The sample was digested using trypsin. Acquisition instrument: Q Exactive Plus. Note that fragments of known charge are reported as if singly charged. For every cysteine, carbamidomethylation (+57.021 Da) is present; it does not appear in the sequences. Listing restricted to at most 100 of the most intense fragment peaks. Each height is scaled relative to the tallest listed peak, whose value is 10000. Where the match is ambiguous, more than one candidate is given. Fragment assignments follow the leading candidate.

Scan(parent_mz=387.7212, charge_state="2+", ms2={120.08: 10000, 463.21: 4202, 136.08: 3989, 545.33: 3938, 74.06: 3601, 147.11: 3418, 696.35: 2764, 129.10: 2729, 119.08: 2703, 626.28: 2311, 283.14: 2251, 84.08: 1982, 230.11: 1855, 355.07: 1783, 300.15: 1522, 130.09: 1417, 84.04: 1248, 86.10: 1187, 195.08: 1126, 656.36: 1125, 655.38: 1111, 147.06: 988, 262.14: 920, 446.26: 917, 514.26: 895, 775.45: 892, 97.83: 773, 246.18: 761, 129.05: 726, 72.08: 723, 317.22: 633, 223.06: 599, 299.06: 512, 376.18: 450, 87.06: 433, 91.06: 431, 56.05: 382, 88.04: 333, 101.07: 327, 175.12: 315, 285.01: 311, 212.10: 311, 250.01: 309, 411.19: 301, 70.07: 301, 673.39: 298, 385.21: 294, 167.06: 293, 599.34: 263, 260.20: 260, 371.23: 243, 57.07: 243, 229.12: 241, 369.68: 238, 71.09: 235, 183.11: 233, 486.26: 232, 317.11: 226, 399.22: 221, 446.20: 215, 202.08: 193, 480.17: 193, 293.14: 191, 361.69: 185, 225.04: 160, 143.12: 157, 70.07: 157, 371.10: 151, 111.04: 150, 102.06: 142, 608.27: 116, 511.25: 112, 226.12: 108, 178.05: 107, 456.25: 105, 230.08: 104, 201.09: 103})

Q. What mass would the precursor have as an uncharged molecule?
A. The calculation (m/z − 1.00728) × 2 returns 773.428 Da.

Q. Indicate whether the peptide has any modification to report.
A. Negative.

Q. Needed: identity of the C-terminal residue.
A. Lysine, K.

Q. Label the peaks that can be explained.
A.
147.11: y_1 +K
246.18: y_2 +V
317.22: y_3 +A
446.26: y_4 +E
545.33: y_5 +V
673.39: y_6 +Q
230.11: b_2 +TQ
129.10: y_1-H2O
130.09: y_1-NH3
655.38: y_6-H2O
656.36: y_6-NH3
212.10: b_2-H2O
511.25: b_5-H2O
74.06: a_1
300.15: internal-VEA
399.22: internal-VEAV
72.08: imm V
84.04: imm E-H2O
84.08: imm K-NH3
101.07: imm Q
102.06: imm E

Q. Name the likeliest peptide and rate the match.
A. TQVEAVK
Chance of being right: 99%